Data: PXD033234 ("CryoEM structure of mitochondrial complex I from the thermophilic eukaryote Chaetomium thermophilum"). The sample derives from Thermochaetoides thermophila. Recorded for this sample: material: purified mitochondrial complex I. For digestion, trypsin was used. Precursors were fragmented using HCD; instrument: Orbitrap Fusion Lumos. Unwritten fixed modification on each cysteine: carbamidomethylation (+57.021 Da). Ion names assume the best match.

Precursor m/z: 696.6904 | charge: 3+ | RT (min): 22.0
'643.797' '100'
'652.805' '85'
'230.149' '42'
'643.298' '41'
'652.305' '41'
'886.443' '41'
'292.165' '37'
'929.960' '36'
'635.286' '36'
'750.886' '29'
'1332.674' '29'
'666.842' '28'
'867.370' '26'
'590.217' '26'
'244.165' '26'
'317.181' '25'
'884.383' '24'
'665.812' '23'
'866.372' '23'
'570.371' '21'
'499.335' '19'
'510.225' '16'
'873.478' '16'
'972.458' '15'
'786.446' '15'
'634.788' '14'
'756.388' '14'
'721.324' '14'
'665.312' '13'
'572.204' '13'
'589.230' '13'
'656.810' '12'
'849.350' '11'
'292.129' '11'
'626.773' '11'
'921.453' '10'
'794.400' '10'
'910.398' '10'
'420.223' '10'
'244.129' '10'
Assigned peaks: 230.149 b2, 643.298 b14-NH3++, 886.443 y18++, 929.960 y19++, 750.886 y15++, 1332.674 y13, 666.842 y13++, 317.181 b3, 570.371 y5, 499.335 y4, 873.478 y8, 786.446 y7, 756.388 b8, 921.453 y19-NH3++, 794.400 y16++
Putative peptide: TKSPSSPAPSSSTSTDAPVKR - 90%
PTMs: none
Explained intensity: 38%
Cleavages seen: 9 of 20
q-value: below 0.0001
Protein match: Uncharacterized protein (CTHT_0013260, G0S1E0)
Position in protein: 5-25
Species: Chaetomium thermophilum
Neutral mass: 2087.049 Da
Residues whose order the peaks leave open: T1-K2, P4-S5, P7-A8, P9-T13, T15-D16, P18-R21